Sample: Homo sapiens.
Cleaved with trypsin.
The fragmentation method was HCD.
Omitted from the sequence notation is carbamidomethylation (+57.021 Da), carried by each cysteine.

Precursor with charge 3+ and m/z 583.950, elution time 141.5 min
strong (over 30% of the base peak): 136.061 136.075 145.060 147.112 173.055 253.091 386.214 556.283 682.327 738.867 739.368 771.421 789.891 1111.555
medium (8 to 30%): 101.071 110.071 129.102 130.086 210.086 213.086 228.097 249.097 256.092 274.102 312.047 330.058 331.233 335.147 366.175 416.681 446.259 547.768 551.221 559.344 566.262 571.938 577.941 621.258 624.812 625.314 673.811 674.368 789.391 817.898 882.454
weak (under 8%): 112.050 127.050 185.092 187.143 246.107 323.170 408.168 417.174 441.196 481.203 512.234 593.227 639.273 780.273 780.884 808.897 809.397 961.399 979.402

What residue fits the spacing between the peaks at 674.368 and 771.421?
Gap 97.053: proline (P), residue mass 97.053.

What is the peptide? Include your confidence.
1. N(+0.98)GTLDHPDQPDLDAIK [0.90]

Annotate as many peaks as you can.
immonium Q = 101.07; immonium H = 110.07; y1-H2O = 129.10; y1-NH3 = 130.09; a2 = 145.06; y1 = 147.11; b2 = 173.06; internal PD-CO = 185.09; internal PD = 213.09; a3 = 246.11; internal DH = 253.09; b3-H2O = 256.09; b3 = 274.10; y3 = 331.23; internal LDH = 366.18; y7²⁺ = 386.21; b8-H2O²⁺ = 417.17; internal PDLD = 441.20; y4 = 446.26; b9-H2O²⁺ = 481.20; internal PDLDA = 512.23; y10-NH3²⁺ = 547.77; y10²⁺ = 556.28; y5 = 559.34; precursor-H2O³⁺ = 577.94; b6-H2O = 621.26; y11²⁺ = 624.81; internal PDLDAI = 625.31; b6 = 639.27; y12-NH3²⁺ = 673.81; y6 = 674.37; y12²⁺ = 682.33; y13²⁺ = 738.87; y13²⁺ M+1 = 739.37; y7 = 771.42; y14-NH3²⁺ = 780.88; y14²⁺ = 789.39; y14²⁺ M+1 = 789.89; y15-H2O²⁺ = 808.90; y15-H2O²⁺ M+1 = 809.40; y15²⁺ = 817.90; y8-NH3 = 882.45; b9-H2O = 961.40; b9 = 979.40; y10 = 1111.56

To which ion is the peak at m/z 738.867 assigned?
You are looking at y13²⁺ at m/z 738.867, which corresponds to the last 13 residues (LDHPDQPDLDAIK), charge 2+.